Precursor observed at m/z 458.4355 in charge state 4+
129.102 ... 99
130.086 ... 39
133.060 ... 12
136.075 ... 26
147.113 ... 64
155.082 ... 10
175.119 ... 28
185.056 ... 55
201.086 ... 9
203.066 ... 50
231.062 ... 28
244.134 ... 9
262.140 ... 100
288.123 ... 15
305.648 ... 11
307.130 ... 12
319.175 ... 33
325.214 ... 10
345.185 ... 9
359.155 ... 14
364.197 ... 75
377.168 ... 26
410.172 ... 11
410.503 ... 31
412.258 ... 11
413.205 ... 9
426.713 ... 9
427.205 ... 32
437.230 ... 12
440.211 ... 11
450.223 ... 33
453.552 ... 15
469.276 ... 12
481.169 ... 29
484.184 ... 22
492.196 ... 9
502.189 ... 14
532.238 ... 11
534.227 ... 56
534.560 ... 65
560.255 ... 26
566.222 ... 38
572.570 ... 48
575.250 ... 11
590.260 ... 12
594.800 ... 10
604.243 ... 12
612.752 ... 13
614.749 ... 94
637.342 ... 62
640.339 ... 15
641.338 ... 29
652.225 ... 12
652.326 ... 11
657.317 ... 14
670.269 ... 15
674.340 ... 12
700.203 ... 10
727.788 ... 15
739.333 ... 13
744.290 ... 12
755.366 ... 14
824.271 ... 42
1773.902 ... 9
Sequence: DDDRTPGLHGDC[Carbamidomethyl]DDDK 99%
Protein match: Zinc finger protein-like 1 (ZFPL1, O95159) | Species: Homo sapiens | Observed mass: 1829.713 Da | Order not fixed by the main ion series: D3-R4, G7-L8, G10-D11
Labelled peaks: {"129.102": "y1-H2O", "130.086": "y1-NH3", "147.113": "y1", "155.082": "int PG", "203.066": "a2", "231.062": "b2", "262.140": "y2", "359.155": "y3-H2O", "377.168": "y3", "410.172": "y11+++", "481.169": "y8++", "484.184": "b4-H2O", "492.196": "y4", "502.189": "b4", "534.227": "y14+++", "534.560": "y14+++ isotope", "566.222": "y10++", "572.570": "y15+++", "590.260": "b11++", "614.749": "y11++", "652.225": "y5", "670.269": "b12++", "727.788": "b13++", "824.271": "y7"}

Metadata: Organism: Homo sapiens. The sample: strain: U2OS; extract: His10-SUMO-2 conjugate purification (denaturing). The digesting enzyme was trypsin. The spectra were recorded with HCD fragmentation.